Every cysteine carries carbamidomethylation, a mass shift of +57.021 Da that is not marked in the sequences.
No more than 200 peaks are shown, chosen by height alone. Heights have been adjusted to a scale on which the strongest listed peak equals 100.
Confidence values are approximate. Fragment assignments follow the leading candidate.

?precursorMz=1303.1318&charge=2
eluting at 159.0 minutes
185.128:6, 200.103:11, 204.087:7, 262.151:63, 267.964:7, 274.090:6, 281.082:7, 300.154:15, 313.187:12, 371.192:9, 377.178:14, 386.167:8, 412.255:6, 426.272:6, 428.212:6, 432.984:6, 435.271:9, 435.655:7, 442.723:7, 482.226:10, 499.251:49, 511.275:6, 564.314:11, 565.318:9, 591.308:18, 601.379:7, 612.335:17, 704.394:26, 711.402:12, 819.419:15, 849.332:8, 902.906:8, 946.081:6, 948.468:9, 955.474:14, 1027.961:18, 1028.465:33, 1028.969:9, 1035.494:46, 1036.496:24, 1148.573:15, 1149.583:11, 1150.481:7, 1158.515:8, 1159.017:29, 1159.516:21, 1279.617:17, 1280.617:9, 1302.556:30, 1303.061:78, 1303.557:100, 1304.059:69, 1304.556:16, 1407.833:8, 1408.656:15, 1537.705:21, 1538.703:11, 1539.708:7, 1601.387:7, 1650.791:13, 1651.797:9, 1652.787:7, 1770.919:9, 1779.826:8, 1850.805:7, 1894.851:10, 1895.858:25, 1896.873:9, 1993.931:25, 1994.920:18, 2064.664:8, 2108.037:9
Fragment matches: 262.151 y2 | 377.178 y3 | 591.308 y5 | 704.394 y6 | 819.419 y7 | 948.468 y8 | 1035.494 y9 | 1148.573 y10 | 1279.617 y11 | 1408.656 y12 | 1537.705 y13 | 1650.791 y14 | 1779.826 y15 | 1894.851 y16 | 1993.931 y17 | 300.154 b3 | 428.212 b4 | 499.251 b5 | 612.335 b6 | 711.402 b7 | 955.474 b9 | 482.226 b5-NH3 | 185.128 int. AI | 200.103 int. QA | 313.187 int. AIQ | 412.255 int. QAIV | 426.272 int. IQAI | 1036.496 y9 M+1 | 1149.583 y10 M+1 | 1280.617 y11 M+1 | 1538.703 y13 M+1 | 1539.708 y13 M+2 | 1651.797 y14 M+1 | 1652.787 y14 M+2 | 1994.920 y17 M+1
Assignment: DAIQAIVDELEEMISEDITLDSR - 0.99
Mods: none
Calculated monoisotopic mass: 2604.2476 Da
Error: +0.5 ppm
Matched intensity: 48%
Bond coverage: 18 of 22
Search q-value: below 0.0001
Taxon: Dicentrarchus labrax
Stretches of unproven order: D1-I3, T19-L20, S22-R23

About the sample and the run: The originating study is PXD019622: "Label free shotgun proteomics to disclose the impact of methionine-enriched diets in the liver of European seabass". Source species: Dicentrarchus labrax. Conditions of this sample: material: liver; time: 85 days of feeding. The protein sample was treated with trypsin for digestion. Measured on Q Exactive.